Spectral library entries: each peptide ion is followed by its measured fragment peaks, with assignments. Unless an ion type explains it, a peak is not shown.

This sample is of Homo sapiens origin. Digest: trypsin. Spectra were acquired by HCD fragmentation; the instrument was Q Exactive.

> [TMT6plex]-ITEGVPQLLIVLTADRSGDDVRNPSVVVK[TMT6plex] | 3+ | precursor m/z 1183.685
-----
226.119 (I=16) "internal PQ"
230.170 (I=96) "intact tag"
315.259 (I=40) "a1"
339.203 (I=16) "internal PQL"
343.254 (I=56) "b1"
376.276 (I=26) "y1"
416.189 (I=6) "internal DRSG"
444.301 (I=21) "b2"
452.287 (I=13) "internal PQLL"
475.344 (I=18) "y2"
545.349 (I=10) "a3"
565.372 (I=7) "internal PQLLI"
573.345 (I=37) "b3"
574.414 (I=12) "y3"
613.892 (I=41) "y9^2+"
630.366 (I=76) "b4"
664.440 (I=7) "internal PQLLIV"
671.407 (I=10) "y10^2+"
701.439 (I=47) "a5"
729.435 (I=100) "b5"
857.566 (I=30) "y6"
869.990 (I=8) "y14-18^2+"
870.486 (I=10) "y14-17^2+"
878.997 (I=41) "y14^2+"
954.544 (I=9) "b7"
971.611 (I=11) "y7"
1067.635 (I=8) "b8"
1104.623 (I=24) "b19^2+"
1162.137 (I=37) "b20^2+"
1177.682 (I=25) "p-18^3+"
1178.012 (I=83) "p-17^3+"
1180.712 (I=9) "b9"
1209.750 (I=7) "y9-17"
1226.777 (I=95) "y9"
1293.797 (I=7) "b10"
1324.772 (I=9) "y10-17"
1338.236 (I=5) "b23-17^2+"
1341.802 (I=40) "y10"
1392.868 (I=6) "b11"
1401.808 (I=7) "y24-18^2+"
1402.300 (I=13) "y24-17^2+"
1410.809 (I=37) "y24^2+"
1479.810 (I=13) "b26-17^2+"
1480.344 (I=7) "y26-17^2+"
1488.847 (I=12) "y26^2+"
1553.370 (I=5) "y27^2+"
1582.881 (I=5) "y13-18"
1595.393 (I=8) "y28-17^2+"
1600.881 (I=8) "y13"
1603.904 (I=18) "y28^2+"
1604.405 (I=40) "y28^2+ isotope"
1756.986 (I=6) "y14"
1793.056 (I=8) "b15"
2208.241 (I=6) "b19"
2323.253 (I=8) "b20"
-----
Probability: 99%

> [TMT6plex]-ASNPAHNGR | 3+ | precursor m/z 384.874
-----
158.092 (I=5) "y1-17"
175.119 (I=12) "y1"
209.104 (I=3) "internal AH"
230.170 (I=9) "intact tag"
232.140 (I=8) "y2"
242.125 (I=9) "y4^2+"
252.109 (I=7) "internal HN"
273.212 (I=5) "a1"
277.643 (I=1) "y5^2+"
301.207 (I=13) "b1"
309.131 (I=1) "internal HNG"
323.145 (I=1) "internal AHN"
326.170 (I=2) "y6^2+"
329.156 (I=7) "y3-17"
346.183 (I=25) "y3"
360.244 (I=6) "a2"
370.229 (I=6) "b2-18"
388.239 (I=27) "b2"
466.216 (I=7) "y4-17"
474.288 (I=19) "a3"
483.242 (I=46) "y4"
484.272 (I=4) "b3-18"
502.282 (I=100) "b3"
554.279 (I=11) "y5"
599.334 (I=3) "b4"
642.377 (I=3) "a5"
651.333 (I=5) "y6"
670.373 (I=5) "b5"
-----
Probability: 99%